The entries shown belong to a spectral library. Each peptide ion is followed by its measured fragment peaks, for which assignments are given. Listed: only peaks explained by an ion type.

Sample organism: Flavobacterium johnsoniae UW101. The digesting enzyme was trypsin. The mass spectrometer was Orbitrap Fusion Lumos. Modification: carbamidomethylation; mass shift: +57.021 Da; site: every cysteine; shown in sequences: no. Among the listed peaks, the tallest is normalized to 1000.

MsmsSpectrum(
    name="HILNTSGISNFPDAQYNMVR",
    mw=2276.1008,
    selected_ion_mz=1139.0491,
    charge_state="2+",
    data=[(175.118, 101, "y1"), (216.097, 22, "int NT"), (223.154, 1000, "a2"), (228.133, 15, "int LN"), (251.149, 558, "b2"), (257.159, 17, "y2-17"), (274.186, 27, "y2"), (284.123, 19, "int PDA"), (346.222, 440, "b3-18"), (364.233, 96, "b3"), (405.226, 35, "y3"), (412.181, 42, "int PDAQ"), (450.279, 16, "a4"), (478.275, 70, "b4"), (502.241, 30, "y4-17"), (519.267, 47, "y4"), (551.328, 17, "a5"), (561.312, 35, "b5-18"), (575.245, 22, "int PDAQY"), (579.323, 31, "b5"), (648.343, 18, "b6-18"), (666.352, 18, "b6"), (682.330, 61, "y5"), (695.381, 21, "a7"), (705.364, 33, "b7-18"), (706.352, 16, "b7-17"), (723.375, 67, "b7"), (808.462, 45, "a8"), (810.388, 55, "y6"), (818.446, 15, "b8-18"), (836.457, 51, "b8"), (864.400, 18, "y7-17"), (881.424, 638, "y7"), (905.477, 15, "b9-18"), (979.426, 27, "y8-17"), (996.450, 46, "y8"), (1037.531, 26, "b10"), (1076.475, 47, "y9-17"), (1093.502, 406, "y9"), (1130.542, 20, "parent-17(2+)"), (1156.602, 17, "a11"), (1167.572, 18, "b11-17"), (1184.596, 39, "b11"), (1223.544, 18, "y10-17"), (1240.568, 149, "y10"), (1337.583, 29, "y11-17"), (1354.610, 96, "y11"), (1424.623, 28, "y12-17"), (1441.641, 292, "y12"), (1554.723, 43, "y13"), (1594.726, 18, "y14-17"), (1611.745, 133, "y14"), (1681.752, 20, "y15-17"), (1698.775, 137, "y15"), (1799.823, 77, "y16"), (1896.839, 33, "y17-17"), (1913.863, 100, "y17")]
)
Estimated confidence: 0.99

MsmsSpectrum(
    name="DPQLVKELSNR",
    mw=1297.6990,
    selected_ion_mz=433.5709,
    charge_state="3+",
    data=[(175.118, 251, "y1"), (185.091, 231, "a2"), (213.086, 1000, "b2"), (324.117, 43, "b3-17"), (373.709, 76, "y6(2+)"), (423.243, 70, "y7(2+)"), (728.399, 41, "y6-18"), (729.387, 63, "y6-17"), (746.411, 862, "y6"), (845.477, 474, "y7")]
)
Estimated confidence: 0.98

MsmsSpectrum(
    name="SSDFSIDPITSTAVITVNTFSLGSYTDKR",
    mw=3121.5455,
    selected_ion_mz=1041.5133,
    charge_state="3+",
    data=[(157.060, 152, "b2-18"), (173.127, 118, "int SI-28"), (175.070, 122, "b2"), (175.118, 208, "y1"), (183.148, 222, "int PI-28"), (201.122, 105, "int SI"), (211.143, 197, "int PI"), (215.138, 106, "int IT"), (235.107, 368, "int FS"), (272.086, 545, "b3-18"), (290.097, 535, "b3"), (294.181, 97, "int PIT-18"), (303.212, 1000, "y2"), (312.191, 213, "int PIT"), (326.171, 119, "int IDP"), (332.123, 160, "int SDF-18"), (350.132, 148, "int SDF"), (359.189, 85, "int STAV"), (409.170, 117, "a4"), (419.153, 124, "b4-18"), (427.216, 130, "int DPIT"), (437.165, 219, "b4"), (506.183, 151, "b5-18"), (519.286, 104, "y4"), (524.195, 153, "b5"), (571.306, 258, "int PITSTA"), (686.331, 111, "y12-17(2+)"), (826.399, 259, "y7"), (939.482, 186, "y8"), (1026.516, 232, "y9"), (1173.583, 273, "y10"), (1274.630, 150, "y11"), (1275.631, 163, "y11 M+1"), (1371.652, 147, "y12-17"), (1388.668, 498, "y12"), (1487.734, 317, "y13"), (1571.752, 116, "y14-17"), (1588.786, 788, "y14"), (1701.869, 473, "y15"), (1800.927, 213, "y16")]
)
Estimated confidence: 0.99

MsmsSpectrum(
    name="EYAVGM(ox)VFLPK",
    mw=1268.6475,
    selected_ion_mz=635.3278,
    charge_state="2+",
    data=[(120.080, 28, "Imm-F"), (129.101, 82, "y1-18"), (136.075, 221, "Imm-Y"), (143.117, 162, "int AV-28"), (147.112, 112, "y1"), (171.112, 39, "int AV"), (205.063, 112, "int GM(ox)"), (207.112, 36, "int YA-28"), (226.154, 156, "y2-18"), (235.107, 34, "int YA"), (244.164, 982, "y2"), (247.143, 30, "int VF"), (265.117, 1000, "a2"), (275.101, 222, "b2-18"), (293.112, 362, "b2"), (304.131, 259, "int VGM(ox)"), (346.138, 248, "b3-18"), (357.248, 216, "y3"), (364.149, 196, "b3"), (375.169, 37, "int AVGM(ox)"), (394.178, 66, "int M(ox)VF"), (403.199, 27, "int VGM(ox)V"), (445.206, 68, "b4-18"), (451.199, 162, "int GM(ox)VF"), (502.227, 126, "b5-18"), (504.316, 136, "y4"), (603.383, 94, "y5"), (649.261, 120, "b6-18"), (686.421, 51, "y6-64"), (743.441, 475, "y7-64"), (750.418, 57, "y6"), (807.439, 612, "y7"), (842.508, 152, "y8-64"), (906.507, 199, "y8"), (913.545, 191, "y9-64"), (977.544, 175, "y9")]
)
Estimated confidence: 0.99

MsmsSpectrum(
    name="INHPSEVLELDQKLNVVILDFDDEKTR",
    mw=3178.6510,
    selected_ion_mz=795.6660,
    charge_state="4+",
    data=[(175.117, 123, "y1"), (185.090, 63, "int PS"), (213.158, 77, "int VL"), (228.133, 148, "b2"), (229.117, 73, "int EV"), (235.106, 81, "int DF-28"), (235.118, 145, "int HP"), (263.101, 60, "int DF"), (276.165, 124, "y2"), (296.122, 67, "int PSE-18"), (313.186, 62, "int NVV"), (314.133, 136, "int PSE"), (327.200, 103, "int LNV"), (342.200, 62, "int EVL"), (347.181, 118, "b3-18"), (365.191, 499, "b3"), (404.260, 195, "y3"), (413.201, 142, "int PSEV"), (455.295, 67, "int KLNV"), (455.715, 116, "y7(2+)"), (513.228, 99, "y8(2+)"), (533.301, 428, "y4"), (626.311, 67, "y10(2+)"), (648.327, 496, "y5"), (655.325, 120, "int PSEVLE"), (678.317, 161, "b6"), (752.385, 94, "b13(2+)"), (760.362, 72, "b7-17"), (763.353, 424, "y6"), (777.383, 350, "b7"), (808.931, 95, "b14(2+)"), (857.441, 71, "b15-17(2+)"), (865.950, 207, "b15(2+)"), (890.467, 228, "b8"), (910.420, 768, "y7"), (915.487, 72, "b16(2+)"), (915.987, 96, "b16(2+) M+1"), (1007.439, 80, "y8-18"), (1008.424, 64, "y8-17"), (1019.508, 300, "b9"), (1025.446, 1000, "y8"), (1120.517, 59, "y9-18"), (1132.592, 138, "b10"), (1138.528, 839, "y9"), (1247.617, 205, "b11"), (1251.611, 679, "y10"), (1350.677, 271, "y11"), (1375.678, 130, "b12"), (1449.748, 68, "y12"), (1563.791, 93, "y13")]
)
Estimated confidence: 0.99